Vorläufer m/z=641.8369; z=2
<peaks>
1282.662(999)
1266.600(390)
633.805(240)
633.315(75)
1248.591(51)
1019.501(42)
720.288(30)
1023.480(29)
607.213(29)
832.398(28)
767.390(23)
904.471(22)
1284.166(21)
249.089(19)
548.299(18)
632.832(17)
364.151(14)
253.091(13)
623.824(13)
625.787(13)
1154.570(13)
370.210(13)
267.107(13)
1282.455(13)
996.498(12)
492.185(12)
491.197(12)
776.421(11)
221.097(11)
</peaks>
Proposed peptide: KGTTQSYGEAIK [strong]
Modified residues: none | Chemical formula: C55H91N15O20 | Theoretical neutral mass: 1281.6565 Da | Explained intensity: 54% | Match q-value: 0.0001 | Species: Flavobacterium johnsoniae
Identified fragments: precursor at 1282.662; precursor-NH3²⁺ at 633.315; b10 at 1023.480; y7 at 767.390; precursor-H2O²⁺ at 632.832; y11 at 1154.570; b4-H2O at 370.210; y9 at 996.498

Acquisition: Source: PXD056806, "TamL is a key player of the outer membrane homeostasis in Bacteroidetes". The sample analysed here came from Flavobacterium johnsoniae. Experimental condition: medium: CYE medium. The proteins underwent trypsin digestion. The instrument in this experiment was timsTOF Pro.